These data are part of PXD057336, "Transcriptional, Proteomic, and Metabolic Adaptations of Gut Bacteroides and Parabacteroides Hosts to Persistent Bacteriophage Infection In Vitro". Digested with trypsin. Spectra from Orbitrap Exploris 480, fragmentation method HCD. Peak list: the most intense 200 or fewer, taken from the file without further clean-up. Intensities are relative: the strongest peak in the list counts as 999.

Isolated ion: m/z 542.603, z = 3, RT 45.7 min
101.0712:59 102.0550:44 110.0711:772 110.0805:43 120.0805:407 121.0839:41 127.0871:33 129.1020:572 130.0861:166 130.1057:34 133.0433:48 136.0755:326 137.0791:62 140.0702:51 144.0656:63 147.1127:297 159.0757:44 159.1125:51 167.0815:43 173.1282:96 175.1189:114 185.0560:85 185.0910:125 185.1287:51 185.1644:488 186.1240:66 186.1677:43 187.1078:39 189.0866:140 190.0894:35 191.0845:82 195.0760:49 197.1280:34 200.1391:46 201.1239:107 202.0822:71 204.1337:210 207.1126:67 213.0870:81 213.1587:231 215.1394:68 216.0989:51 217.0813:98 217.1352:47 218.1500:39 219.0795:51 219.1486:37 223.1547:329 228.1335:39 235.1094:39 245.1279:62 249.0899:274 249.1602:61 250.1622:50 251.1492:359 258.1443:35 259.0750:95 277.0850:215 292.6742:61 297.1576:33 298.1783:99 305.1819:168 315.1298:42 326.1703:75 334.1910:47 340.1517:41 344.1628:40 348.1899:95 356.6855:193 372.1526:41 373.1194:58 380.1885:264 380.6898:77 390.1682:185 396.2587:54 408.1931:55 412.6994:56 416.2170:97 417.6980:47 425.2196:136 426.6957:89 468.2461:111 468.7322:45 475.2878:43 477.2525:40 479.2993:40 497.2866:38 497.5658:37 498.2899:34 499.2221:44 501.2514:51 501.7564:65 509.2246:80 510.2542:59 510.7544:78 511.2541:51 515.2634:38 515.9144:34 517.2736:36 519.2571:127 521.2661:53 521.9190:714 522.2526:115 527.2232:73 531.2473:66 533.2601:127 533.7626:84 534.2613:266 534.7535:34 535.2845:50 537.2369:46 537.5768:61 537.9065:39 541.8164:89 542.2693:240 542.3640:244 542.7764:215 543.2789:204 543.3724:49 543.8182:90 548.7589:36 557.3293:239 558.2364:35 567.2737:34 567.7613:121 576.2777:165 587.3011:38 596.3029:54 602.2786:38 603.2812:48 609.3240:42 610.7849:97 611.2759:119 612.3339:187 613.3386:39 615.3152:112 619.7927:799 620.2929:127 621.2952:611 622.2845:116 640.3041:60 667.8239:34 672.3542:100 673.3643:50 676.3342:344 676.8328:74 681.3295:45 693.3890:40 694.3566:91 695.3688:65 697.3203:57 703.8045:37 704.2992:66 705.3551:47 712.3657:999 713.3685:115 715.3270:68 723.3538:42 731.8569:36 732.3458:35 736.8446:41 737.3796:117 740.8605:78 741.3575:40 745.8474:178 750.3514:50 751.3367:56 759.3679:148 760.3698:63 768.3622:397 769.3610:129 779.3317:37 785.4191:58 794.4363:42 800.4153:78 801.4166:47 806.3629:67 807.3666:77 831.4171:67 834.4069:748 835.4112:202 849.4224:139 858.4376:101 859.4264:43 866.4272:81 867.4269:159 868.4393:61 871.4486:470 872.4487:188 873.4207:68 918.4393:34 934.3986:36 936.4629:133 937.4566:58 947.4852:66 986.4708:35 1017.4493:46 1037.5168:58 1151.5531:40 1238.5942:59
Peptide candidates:
  SEKAPVM(+15.99)VFSGTNSR (99%)
Modified residues: oxidation on M7 | Molecular formula: C68H112N20O24S | Matched intensity: 17% | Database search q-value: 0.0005 | Protein match: ribose-phosphate diphosphokinase (HMPREF2531_02219, A0A139LI78) | Precursor neutral mass: 1624.787 Da | Residues the ladder does not order: S1-E2, K3-A4, P5-V6, G11-S14
Ion assignments:
m/z 102.0550: immonium E
m/z 120.0805: immonium F
m/z 121.0839: immonium F isotope
m/z 175.1189: y1
m/z 189.0866: a2
m/z 190.0894: a2 isotope
m/z 217.0813: b2
m/z 380.1885: b7++
m/z 380.6898: b7++ isotope
m/z 416.2170: b4
m/z 499.2221: y9-NH3++
m/z 521.2661: precursor-CH4SO+++
m/z 534.2613: y5
m/z 548.7589: y10-NH3++
m/z 603.2812: y6-H2O
m/z 612.3339: b6
m/z 613.3386: b6 isotope
m/z 621.2952: y6
m/z 695.3688: b7-CH4SO
m/z 750.3514: y7-H2O
m/z 751.3367: y7-NH3
m/z 759.3679: b7
m/z 760.3698: b7 isotope
m/z 768.3622: y7
m/z 769.3610: y7 isotope
m/z 794.4363: b8-CH4SO
m/z 849.4224: y8-H2O
m/z 858.4376: b8
m/z 867.4269: y8
Looks chimeric with: M(+15.99)EISNTSHPFYTGK, 3+, precursor 543.25. Ions: y1 147.1127, y2 204.1337, b2 277.0850, y3 305.1819, b3 390.1682, y4 468.2461, y5 615.3152, y6 712.3657, y10 1151.5531